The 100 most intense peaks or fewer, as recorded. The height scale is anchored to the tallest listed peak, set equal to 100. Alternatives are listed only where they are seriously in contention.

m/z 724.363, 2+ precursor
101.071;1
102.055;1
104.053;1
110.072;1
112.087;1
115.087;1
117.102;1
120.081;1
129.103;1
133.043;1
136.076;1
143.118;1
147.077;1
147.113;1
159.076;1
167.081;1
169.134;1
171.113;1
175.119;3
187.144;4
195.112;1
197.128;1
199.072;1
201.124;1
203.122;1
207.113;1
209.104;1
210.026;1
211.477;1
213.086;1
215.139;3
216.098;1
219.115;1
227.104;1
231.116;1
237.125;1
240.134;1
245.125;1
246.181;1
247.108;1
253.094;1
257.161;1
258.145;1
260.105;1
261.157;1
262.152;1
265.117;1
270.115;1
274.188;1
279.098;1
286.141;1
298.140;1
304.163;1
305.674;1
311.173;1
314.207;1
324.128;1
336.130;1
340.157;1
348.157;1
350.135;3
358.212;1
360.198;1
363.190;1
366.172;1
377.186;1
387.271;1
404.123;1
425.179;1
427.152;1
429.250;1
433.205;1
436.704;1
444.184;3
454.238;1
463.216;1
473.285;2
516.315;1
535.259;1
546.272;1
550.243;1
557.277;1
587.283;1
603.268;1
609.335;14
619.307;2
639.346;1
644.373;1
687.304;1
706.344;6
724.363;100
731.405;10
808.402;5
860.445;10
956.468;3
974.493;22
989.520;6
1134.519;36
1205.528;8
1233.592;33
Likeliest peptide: TIVC(cam)NESQEIVR
Est. probability: 99%
PTMs: carbamidomethylation on C4 | Molecular formula: C59H102N18O22S | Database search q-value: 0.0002
Assignments:
* 101.071 = Q immonium
* 102.055 = E immonium
* 112.087 = R-NH3 immonium
* 133.043 = C(cam) immonium
* 175.119 = y1
* 187.144 = a2
* 197.128 = b2-H2O
* 215.139 = b2
* 216.098 = internal SQ
* 257.161 = y2-NH3
* 260.105 = internal VC(cam)
* 274.188 = y2
* 314.207 = b3
* 387.271 = y3
* 404.123 = internal C(cam)NE
* 516.315 = y4
* 644.373 = y5
* 724.363 = parent^2
* 731.405 = y6
* 860.445 = y7
* 974.493 = y8
* 1134.519 = y9
* 1233.592 = y10

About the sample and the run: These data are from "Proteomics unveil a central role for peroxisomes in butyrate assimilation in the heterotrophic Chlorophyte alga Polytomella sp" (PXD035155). Source organism: Polytomella sp. SAG 198.80. The sample: strain: SAG 198.80; material: cells; medium: HAP medium with acetate (1 gC/L); time: exponential growth phase. Digestion: trypsin. Data acquired on Q Exactive HF.